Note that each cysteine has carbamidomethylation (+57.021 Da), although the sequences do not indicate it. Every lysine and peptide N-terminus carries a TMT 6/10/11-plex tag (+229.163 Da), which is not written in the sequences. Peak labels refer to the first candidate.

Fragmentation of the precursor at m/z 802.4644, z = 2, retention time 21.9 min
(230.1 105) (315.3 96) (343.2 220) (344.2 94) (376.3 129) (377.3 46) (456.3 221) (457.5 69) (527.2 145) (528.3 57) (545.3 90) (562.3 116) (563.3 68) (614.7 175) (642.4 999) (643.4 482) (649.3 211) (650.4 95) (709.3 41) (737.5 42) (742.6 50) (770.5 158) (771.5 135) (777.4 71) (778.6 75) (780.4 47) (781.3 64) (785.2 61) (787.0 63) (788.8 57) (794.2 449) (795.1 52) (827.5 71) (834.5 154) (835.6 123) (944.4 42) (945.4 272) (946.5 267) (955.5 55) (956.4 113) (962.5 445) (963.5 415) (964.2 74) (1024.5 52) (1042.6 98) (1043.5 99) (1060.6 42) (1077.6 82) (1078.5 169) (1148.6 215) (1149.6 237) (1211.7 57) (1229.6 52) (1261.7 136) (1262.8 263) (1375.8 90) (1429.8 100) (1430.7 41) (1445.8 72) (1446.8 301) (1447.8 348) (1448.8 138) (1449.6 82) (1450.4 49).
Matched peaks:
376.3 y1 +K
562.3 y2 +W
649.3 y3 +S
777.4 y4 +Q
834.5 y5 +G
962.5 y6 +Q
1077.6 y7 +D
1148.6 y8 +A
1261.7 y9 +L
343.2 b1 +L
456.3 b2 +L
527.2 b3 +A
642.4 b4 +D
770.5 b5 +Q
827.5 b6 +G
955.5 b7 +Q
1042.6 b8 +S
545.3 y2-NH3
944.4 y6-H2O
945.4 y6-NH3
1060.6 y7-NH3
1024.5 b8-H2O
1211.7 b9-NH3
315.3 a1
377.3 y1 13C
528.3 b3 13C
643.4 b4 13C
650.4 y3 13C
Top candidate: LLADQGQSWK - 99%
PTMs: only the fixed ones; Molecular formula: C67[13C]8H120N16[15N]2O20; Theoretical neutral mass: 1602.9135 Da; Error: +0.4 ppm; Matched intensity: 51%; Backbone bonds with an ion: 9 of 9; Organism: Homo sapiens; Measured neutral mass: 1602.914 Da

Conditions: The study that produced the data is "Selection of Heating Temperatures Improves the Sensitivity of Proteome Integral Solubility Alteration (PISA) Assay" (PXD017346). Taxonomy: Homo sapiens. Sample conditions: material: cell line lysate. The sample was digested using trypsin. Acquisition details: instrument Orbitrap Fusion, fragmentation CID. Fragments were measured at unit resolution, so match them within 0.5 m/z.